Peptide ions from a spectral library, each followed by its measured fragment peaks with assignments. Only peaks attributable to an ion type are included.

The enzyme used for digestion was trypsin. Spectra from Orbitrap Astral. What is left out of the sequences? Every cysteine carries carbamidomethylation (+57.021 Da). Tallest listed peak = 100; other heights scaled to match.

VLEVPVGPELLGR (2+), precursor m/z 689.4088
ion 169.1333: 9 <int VP-CO>
ion 185.1646: 26 <a2>
ion 197.1282: 8 <int VP>
ion 201.1230: 10 <int EV-CO>
ion 213.1595: 55 <b2>
ion 229.1181: 5 <int EV>
ion 243.1333: 6 <int LE>
ion 254.1494: 3 <int PVG>
ion 314.2065: 3 <a3>
ion 342.2019: 65 <b3>
ion 413.2754: 5 <a4>
ion 441.2704: 5 <b4>
ion 458.3081: 3 <y4>
ion 469.2759: 27 <y9++>
ion 518.8102: 6 <y10++>
ion 684.4018: 7 <y6>
ion 741.4241: 21 <y7>
ion 840.4929: 5 <y8>
ion 937.5457: 100 <y9>
ion 1036.6135: 5 <y10>
ion 1165.6565: 10 <y11>
ID confidence: firm, 99%

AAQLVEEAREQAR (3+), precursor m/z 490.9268
ion 115.0864: 29 <a2>
ion 143.0812: 25 <b2>
ion 175.1187: 7 <y1>
ion 200.1026: 7 <int AQ>
ion 271.1398: 15 <b3>
ion 365.7005: 19 <y6++>
ion 384.2242: 5 <b4>
ion 430.2221: 13 <y7++>
ion 494.7431: 38 <y8++>
ion 544.2771: 70 <y9++>
ion 600.8192: 100 <y10++>
ion 655.8448: 7 <y11-H2O++>
ion 656.3344: 28 <y11-NH3++>
ion 664.8479: 55 <y11++>
ion 700.3676: 15 <y12++>
ID confidence: firm, 99%